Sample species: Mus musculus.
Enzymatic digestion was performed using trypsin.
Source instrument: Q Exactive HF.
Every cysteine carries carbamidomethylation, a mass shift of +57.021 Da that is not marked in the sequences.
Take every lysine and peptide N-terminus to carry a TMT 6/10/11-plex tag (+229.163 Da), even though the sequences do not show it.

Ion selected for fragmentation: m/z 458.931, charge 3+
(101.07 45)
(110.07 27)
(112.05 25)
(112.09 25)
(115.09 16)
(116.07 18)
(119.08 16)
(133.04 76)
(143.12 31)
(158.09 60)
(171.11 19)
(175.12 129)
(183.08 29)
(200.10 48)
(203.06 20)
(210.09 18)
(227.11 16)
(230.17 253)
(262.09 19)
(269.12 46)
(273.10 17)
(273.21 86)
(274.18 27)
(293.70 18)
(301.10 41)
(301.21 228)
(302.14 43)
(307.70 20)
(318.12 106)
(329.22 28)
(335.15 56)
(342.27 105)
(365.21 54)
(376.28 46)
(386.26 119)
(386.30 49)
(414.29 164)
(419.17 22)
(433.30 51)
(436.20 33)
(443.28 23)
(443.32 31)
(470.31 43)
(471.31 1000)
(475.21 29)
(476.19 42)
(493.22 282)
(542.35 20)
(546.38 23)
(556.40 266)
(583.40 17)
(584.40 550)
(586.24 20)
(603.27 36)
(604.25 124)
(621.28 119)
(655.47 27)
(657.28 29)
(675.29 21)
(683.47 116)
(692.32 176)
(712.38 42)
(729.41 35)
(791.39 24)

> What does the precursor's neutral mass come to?
1373.771 Da, calculated as (m/z − 1.00728) × 3.

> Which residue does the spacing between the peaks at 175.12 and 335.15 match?
The gap equals 160.03 and corresponds to cysteine (C) with carbamidomethylation, which has a residue mass of 160.03.

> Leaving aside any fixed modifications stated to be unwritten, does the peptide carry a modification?
The answer is no.

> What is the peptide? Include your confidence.
AIGIVAQGTCR
Reliability: 99%

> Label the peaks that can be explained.
Imm-Q at 101.07, Imm-R-NH3 at 112.09, Imm-C(cam) at 133.04, internal IG-CO at 143.12, y1-NH3 at 158.09, internal IG at 171.11, y1 at 175.12, internal AQ at 200.10, y3-NH3++ at 210.09, cleaved tag at 230.17, internal TC at 262.09, a1 at 273.21, b1 at 301.21, y5-H2O++ at 302.14, y2-NH3 at 318.12, y2 at 335.15, a2 at 386.30, b2 at 414.29, y3-NH3 at 419.17, y3 at 436.20, a3 at 443.32, b3 at 471.31, y4-H2O at 475.21, y4-NH3 at 476.19, y4 at 493.22, a4 at 556.40, b4 at 584.40, y5-H2O at 603.27, y5-NH3 at 604.25, y5 at 621.28, a5 at 655.47, y6-NH3 at 675.29, b5 at 683.47, y6 at 692.32, y7 at 791.39

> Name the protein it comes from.
Obscurin (Obscn, A2AAJ9), residues 2642 to 2652.

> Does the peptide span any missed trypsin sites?
No, none.